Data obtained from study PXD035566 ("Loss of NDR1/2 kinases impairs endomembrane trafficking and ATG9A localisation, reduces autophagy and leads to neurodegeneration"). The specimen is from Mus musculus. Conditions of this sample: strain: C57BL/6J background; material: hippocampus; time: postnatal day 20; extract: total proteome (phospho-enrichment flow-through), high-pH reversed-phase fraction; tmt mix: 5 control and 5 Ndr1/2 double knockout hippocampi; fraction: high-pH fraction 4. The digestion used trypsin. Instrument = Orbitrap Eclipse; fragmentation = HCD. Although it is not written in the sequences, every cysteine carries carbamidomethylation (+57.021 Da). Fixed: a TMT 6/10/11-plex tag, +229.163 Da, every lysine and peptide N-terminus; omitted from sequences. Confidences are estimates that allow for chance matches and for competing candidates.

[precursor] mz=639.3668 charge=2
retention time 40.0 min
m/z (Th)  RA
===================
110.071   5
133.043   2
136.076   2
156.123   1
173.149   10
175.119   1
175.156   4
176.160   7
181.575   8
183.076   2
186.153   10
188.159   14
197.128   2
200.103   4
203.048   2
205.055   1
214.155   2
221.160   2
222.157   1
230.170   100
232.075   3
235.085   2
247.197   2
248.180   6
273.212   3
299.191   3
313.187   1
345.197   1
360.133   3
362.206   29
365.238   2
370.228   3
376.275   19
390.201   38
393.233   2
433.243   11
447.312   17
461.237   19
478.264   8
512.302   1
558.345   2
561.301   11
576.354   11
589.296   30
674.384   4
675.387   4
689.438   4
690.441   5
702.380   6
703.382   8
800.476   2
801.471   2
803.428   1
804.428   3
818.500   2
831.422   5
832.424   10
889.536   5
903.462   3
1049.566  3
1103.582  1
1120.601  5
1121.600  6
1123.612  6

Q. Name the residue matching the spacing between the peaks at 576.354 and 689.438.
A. With a residue mass of 113.084, leucine or isoleucine (L/I) matches the gap of 113.084.

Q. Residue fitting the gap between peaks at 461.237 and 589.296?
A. The distance between the peaks is 128.059, which fits the residue mass of glutamine (Q), 128.059.

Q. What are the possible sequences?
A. {"CAQIEAK": 0.99}

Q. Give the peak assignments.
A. {"376.28": "y1", "447.31": "y2", "576.35": "y3", "689.44": "y4", "390.20": "b1", "461.24": "b2", "589.30": "b3", "702.38": "b4", "831.42": "b5", "558.35": "y3-H2O", "800.48": "y5-NH3", "362.21": "a1", "433.24": "a2", "561.30": "a3", "674.38": "a4", "803.43": "a5", "200.10": "internal AQ", "313.19": "internal AQI", "133.04": "C(cam) immonium", "230.17": "tag ion"}

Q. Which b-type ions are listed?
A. b1, b2, b3, b4 and b5.

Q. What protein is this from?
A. Nucleosome assembly protein 1-like 1 (Nap1l1, P28656), residues 88 to 94.